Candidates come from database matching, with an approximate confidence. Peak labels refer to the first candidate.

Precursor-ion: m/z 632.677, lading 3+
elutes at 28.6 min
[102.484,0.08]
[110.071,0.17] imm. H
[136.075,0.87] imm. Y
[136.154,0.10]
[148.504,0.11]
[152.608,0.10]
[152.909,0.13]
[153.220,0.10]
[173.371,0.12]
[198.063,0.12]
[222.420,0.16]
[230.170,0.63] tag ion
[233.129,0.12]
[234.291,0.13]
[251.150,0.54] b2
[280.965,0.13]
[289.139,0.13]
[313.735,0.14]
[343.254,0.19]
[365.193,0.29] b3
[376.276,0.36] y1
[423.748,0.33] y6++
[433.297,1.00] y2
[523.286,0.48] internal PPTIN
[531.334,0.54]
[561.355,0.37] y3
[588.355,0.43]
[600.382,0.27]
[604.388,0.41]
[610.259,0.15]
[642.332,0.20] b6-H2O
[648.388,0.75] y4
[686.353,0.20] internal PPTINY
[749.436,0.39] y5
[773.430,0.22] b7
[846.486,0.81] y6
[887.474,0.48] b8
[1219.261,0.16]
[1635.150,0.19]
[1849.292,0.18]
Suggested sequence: LHNPPTINYPTSQGK(tmt) (almost certain, 99%)
Molecular formula: C82[13C]4H135N22[15N]O25
Calculated mass: 1895.0104 Da
Backbone bonds with an ion: 10 of 14
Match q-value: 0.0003
Protein match: Aminotransferase class I/classII large domain-containing protein (AADAT, A0ABI7WUK7)

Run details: Material from Felis catus was analysed. Proteolytic enzyme: trypsin. MS/MS acquired on Orbitrap Fusion Lumos.